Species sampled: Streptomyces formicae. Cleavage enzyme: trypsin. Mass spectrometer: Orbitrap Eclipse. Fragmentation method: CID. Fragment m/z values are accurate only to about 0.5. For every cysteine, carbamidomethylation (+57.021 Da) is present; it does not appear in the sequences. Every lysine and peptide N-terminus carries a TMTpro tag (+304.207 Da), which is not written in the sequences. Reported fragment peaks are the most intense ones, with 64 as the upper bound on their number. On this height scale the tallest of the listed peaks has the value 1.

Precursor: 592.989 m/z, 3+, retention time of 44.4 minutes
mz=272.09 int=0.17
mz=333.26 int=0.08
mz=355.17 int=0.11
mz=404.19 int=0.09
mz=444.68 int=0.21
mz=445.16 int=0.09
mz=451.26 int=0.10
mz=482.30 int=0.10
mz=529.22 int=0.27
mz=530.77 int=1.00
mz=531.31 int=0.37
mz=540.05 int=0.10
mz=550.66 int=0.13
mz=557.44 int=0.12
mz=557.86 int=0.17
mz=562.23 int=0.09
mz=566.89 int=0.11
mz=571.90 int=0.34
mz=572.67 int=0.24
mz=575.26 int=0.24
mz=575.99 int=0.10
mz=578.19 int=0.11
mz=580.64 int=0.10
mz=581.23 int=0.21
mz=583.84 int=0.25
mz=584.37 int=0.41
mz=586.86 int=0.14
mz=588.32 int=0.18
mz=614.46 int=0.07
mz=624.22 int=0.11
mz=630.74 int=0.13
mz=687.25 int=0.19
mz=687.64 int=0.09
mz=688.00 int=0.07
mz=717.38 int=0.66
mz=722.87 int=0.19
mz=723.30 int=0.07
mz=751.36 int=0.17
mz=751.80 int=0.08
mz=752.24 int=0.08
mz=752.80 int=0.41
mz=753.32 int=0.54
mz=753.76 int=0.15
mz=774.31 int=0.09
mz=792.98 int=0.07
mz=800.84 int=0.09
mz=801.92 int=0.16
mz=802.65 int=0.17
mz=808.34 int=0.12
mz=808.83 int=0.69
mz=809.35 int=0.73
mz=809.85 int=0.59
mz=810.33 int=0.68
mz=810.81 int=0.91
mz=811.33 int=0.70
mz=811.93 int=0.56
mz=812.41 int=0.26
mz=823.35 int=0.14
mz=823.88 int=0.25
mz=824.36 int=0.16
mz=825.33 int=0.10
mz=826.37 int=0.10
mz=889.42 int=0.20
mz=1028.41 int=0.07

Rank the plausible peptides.
GRLQEGDEALAGTR
P(correct): 98%

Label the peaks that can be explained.
b7++ (530.77), y7 (717.38), y9 (889.42), b10++ (687.25), b11++ (722.87), y6 (588.32), b12++ (751.36), b13++ (801.92), b9++ or y12++ (630.74), y4 (404.19), y9++ or b5++ (445.16), y3 (333.26), b3-NH3 (614.46), b13-H2O++ (792.98)

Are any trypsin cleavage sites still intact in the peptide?
1 (after R2).